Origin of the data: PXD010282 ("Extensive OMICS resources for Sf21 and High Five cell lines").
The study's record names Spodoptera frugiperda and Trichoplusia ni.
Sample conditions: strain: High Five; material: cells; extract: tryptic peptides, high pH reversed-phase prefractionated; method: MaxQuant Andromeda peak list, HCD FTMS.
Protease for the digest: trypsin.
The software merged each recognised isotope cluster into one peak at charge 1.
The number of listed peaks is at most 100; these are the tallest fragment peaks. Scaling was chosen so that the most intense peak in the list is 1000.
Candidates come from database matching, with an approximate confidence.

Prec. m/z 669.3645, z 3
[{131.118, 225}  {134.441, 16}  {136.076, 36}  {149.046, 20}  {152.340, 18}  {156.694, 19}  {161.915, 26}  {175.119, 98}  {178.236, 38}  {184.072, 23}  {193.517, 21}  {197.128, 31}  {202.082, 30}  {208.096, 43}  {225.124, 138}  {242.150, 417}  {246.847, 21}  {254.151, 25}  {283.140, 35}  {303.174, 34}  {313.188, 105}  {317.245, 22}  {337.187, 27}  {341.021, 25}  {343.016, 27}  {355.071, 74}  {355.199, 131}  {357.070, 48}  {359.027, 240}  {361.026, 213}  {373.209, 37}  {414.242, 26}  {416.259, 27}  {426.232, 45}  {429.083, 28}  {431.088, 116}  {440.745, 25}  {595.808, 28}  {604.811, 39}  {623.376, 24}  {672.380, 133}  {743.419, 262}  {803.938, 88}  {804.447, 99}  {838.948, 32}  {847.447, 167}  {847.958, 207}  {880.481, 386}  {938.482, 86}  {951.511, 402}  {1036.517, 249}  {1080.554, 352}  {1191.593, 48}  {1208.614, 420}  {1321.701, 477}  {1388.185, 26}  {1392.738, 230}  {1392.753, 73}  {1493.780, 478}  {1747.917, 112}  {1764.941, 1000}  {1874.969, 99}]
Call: LQASLTALQEAHAQQLQR, 0.99
Mods: none
Chemical formula: C85H144N28O28
Calculated monoisotopic mass: 2005.0705 Da
Error: +0.6 ppm
Cleavages seen: 15 of 17
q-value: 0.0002
Measured neutral mass: 2005.072 Da
Residues whose order the peaks leave open: L1-Q2
Assigned peaks: [(1764.941, "y16"), (1493.780, "y13"), (1321.701, "y11"), (1208.614, "y10"), (242.150, "b2"), (951.511, "y8"), (880.481, "y7"), (1080.554, "y9"), (743.419, "y6"), (1392.738, "y12"), (847.447, "y15^2+"), (225.124, "b2-NH3"), (672.380, "y5"), (1747.917, "y16-NH3"), (313.188, "b3"), (804.447, "y14^2+ M+1"), (1874.969, "y17-H2O"), (175.119, "y1"), (803.938, "y14^2+"), (938.482, "y17-NH3^2+"), (1191.593, "y10-NH3"), (604.811, "y10^2+"), (373.209, "int(ASLT)"), (303.174, "y2"), (838.948, "y15-NH3^2+"), (595.808, "y10-H2O^2+"), (416.259, "y3"), (440.745, "y7^2+")]